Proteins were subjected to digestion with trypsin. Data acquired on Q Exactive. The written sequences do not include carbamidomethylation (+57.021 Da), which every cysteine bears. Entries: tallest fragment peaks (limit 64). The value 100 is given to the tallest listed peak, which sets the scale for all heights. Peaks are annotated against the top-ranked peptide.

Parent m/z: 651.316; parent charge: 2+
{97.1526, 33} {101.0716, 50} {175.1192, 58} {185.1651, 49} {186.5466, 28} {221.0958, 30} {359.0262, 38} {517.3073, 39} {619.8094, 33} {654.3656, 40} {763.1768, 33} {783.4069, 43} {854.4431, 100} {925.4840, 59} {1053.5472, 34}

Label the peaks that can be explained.
854.4431 is y8; 925.4840 is y9; 175.1192 is y1; 101.0716 is imm Q; 783.4069 is y7; 654.3656 is y6; 517.3073 is y5; 1053.5472 is y10; 221.0958 is a2

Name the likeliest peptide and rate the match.
M[+15.9949]TQAAEHALSAR
Confidence: firm, 99%

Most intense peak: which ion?
m/z 854.4431 is y8: the last 8 residues (AEHALSAR), charge 1+.

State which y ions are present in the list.
y1, y5, y6, y7, y8, y9 and y10.

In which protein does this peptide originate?
D-isomer specific 2-hydroxyacid dehydrogenase, NAD-binding protein (Pden_2196, A1B444), residues 9 to 20.